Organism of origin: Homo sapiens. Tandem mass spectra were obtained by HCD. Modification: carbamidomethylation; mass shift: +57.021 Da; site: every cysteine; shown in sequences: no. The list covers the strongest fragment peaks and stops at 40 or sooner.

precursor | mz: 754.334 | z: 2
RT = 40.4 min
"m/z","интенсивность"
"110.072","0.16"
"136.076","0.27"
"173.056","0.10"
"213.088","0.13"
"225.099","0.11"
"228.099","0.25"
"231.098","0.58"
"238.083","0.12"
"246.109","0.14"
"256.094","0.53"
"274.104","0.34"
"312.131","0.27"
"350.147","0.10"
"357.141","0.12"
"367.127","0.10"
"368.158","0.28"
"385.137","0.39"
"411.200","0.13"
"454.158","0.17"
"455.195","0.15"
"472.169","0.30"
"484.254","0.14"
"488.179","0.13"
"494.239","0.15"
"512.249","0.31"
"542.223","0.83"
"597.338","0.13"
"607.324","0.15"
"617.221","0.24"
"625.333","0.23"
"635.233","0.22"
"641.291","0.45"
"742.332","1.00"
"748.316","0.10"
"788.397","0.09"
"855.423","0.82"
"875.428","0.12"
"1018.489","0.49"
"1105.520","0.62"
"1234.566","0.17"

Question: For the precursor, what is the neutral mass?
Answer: With 1.00728 as the proton mass, (m/z − 1.00728) × 2 = 1506.653 Da.

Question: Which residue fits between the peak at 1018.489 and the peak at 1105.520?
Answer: The gap comes to 87.031. The residue that fits is serine (S), residue mass 87.032.

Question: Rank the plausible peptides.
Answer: DGTESYLTVSSHPN[Deamidated]
Confidence: 0.99

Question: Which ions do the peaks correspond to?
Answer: imm. H at 110.072 | imm. Y at 136.076 | b2 at 173.056 | y2-H2O at 213.088 | SH internal at 225.099 | y2 at 231.098 | a3 at 246.109 | b3-H2O at 256.094 | b3 at 274.104 | SSH internal at 312.131 | y3-H2O at 350.147 | y3 at 368.158 | b4-H2O at 385.137 | VSSH internal at 411.200 | y4 at 455.195 | b5-H2O at 472.169 | y5 at 542.223 | b6-H2O at 635.233 | y6 at 641.291 | b7-H2O at 748.316 | y8 at 855.423 | y9 at 1018.489 | y10 at 1105.520 | y11 at 1234.566

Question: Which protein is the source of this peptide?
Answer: Serine/threonine-protein kinase PLK1 (PLK1, P53350), residues 457 to 470.

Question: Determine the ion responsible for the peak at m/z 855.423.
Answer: You are looking at y8 at m/z 855.423, which corresponds to the last 8 residues (LTVSSHPN), charge 1+.